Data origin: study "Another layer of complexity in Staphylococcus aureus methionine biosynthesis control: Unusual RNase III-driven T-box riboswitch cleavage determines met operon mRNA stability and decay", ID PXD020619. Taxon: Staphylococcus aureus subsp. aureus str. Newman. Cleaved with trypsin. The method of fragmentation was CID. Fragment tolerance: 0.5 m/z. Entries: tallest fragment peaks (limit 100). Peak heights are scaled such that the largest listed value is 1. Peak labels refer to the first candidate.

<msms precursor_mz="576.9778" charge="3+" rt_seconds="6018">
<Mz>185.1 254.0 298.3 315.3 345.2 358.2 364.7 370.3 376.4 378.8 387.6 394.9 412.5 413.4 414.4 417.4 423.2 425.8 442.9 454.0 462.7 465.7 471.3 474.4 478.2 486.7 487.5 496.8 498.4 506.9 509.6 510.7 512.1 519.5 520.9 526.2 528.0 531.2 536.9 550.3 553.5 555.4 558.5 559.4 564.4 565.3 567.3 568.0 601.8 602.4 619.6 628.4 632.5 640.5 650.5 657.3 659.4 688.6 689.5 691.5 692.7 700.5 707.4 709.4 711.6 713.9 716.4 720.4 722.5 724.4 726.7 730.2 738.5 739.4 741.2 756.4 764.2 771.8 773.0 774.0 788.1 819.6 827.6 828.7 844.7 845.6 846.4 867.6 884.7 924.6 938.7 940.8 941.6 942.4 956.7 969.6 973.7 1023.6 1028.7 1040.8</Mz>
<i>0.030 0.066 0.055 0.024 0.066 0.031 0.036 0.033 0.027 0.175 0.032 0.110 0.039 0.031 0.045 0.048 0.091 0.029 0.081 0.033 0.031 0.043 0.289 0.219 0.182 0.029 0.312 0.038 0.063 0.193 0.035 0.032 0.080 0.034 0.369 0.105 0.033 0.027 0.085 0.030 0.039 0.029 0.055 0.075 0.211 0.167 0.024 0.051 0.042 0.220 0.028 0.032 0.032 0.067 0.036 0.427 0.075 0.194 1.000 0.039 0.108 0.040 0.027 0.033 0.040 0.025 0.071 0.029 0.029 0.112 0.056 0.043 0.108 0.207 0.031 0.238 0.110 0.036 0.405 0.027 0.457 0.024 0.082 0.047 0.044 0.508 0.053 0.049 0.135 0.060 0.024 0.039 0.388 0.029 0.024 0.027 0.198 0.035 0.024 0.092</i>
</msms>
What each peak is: 417.4 y3 +YVK[+8.0142], 474.4 y4 +G, 602.4 y5 +Q, 689.5 y6 +S, 394.9 y7 2+ +V, 845.6 y8 +G, 423.2 y8 2+, 973.7 y9 +Q, 487.5 y9 2+, 536.9 y10 2+ +V, 773.0 y14 2+, 185.1 b2 +AL, 298.3 b3 +L, 526.2 b5 +NN, 756.4 b7 +MV, 378.8 b7 2+, 884.7 b8 +Q, 442.9 b8 2+, 941.6 b9 +G, 471.3 b9 2+, 1040.8 b10 +V, 520.9 b10 2+, 564.4 b11 2+ +S, 788.1 b15 2+, 827.6 y8-H2O, 764.2 y14-H2O 2+, 739.4 b7-NH3, 657.3 b6 or b13 2+, 738.5 b14 2+ or b7-H2O, 828.7 y8-H2O 13C, 846.4 y8 13C, 942.4 b9 13C
Candidate peptides:
1. ALLNNMVQGVSQGYVK[+8.0142] [99%]
Modified residues: a heavy SILAC label on K16
Theoretical neutral mass: 1727.9120 Da
Share of listed intensity explained: 67%
Cleavages seen: 12 of 15
From protein: Large ribosomal subunit protein uL6 (rplF, A6QJ77)
Location: 70-85
Neutral mass: 1727.912 Da
Order taken from the database: A1-L2, Y14-V15